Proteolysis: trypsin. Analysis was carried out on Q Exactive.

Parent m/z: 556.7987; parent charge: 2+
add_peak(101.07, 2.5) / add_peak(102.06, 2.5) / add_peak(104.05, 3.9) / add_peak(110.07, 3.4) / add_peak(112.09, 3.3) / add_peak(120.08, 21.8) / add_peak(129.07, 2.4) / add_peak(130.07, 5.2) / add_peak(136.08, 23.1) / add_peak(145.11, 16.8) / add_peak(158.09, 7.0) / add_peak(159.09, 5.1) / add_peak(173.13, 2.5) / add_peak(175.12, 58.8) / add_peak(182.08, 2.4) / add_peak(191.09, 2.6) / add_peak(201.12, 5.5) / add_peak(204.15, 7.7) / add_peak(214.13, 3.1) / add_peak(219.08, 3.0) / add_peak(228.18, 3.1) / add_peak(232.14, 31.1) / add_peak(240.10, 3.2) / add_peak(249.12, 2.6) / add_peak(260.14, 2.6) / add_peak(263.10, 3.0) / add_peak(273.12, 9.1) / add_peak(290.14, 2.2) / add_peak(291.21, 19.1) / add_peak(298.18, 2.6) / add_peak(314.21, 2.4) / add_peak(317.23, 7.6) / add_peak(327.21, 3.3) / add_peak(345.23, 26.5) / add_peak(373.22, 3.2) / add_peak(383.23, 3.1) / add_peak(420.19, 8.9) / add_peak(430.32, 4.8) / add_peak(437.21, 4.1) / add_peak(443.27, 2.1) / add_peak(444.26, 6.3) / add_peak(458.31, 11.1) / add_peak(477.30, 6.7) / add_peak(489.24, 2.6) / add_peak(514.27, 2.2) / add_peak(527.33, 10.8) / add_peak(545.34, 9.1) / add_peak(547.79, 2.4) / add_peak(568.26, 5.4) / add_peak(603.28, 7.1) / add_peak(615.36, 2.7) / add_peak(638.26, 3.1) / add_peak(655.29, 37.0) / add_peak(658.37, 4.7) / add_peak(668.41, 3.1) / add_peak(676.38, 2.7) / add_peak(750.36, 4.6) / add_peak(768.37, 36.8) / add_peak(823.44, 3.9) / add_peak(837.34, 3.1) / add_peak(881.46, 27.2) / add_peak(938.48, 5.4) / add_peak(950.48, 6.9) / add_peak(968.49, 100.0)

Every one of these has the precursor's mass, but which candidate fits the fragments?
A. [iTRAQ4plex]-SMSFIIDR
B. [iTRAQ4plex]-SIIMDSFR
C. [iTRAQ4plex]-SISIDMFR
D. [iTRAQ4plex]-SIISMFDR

D fits best.

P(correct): 0.99
Fragment annotation:
104.05 → Imm-M
112.09 → Imm-R-NH3
120.08 → Imm-F
145.11 → tag ion
158.09 → y1-NH3
173.13 → internal-IS-CO
175.12 → y1
191.09 → internal-SM-CO
201.12 → internal-IS
204.15 → a1
219.08 → internal-SM
232.14 → b1
263.10 → internal-FD
273.12 → y2-NH3
290.14 → y2
314.21 → internal-IIS
317.23 → a2
327.21 → b2-H2O
345.23 → b2
420.19 → y3-NH3
430.32 → a3
437.21 → y3
458.31 → b3
527.33 → b4-H2O
545.34 → b4
547.79 → parent-H2O^2
568.26 → y4
638.26 → y5-NH3
655.29 → y5
658.37 → b5-H2O
676.38 → b5
750.36 → y6-H2O
768.37 → y6
823.44 → b6
881.46 → y7
938.48 → b7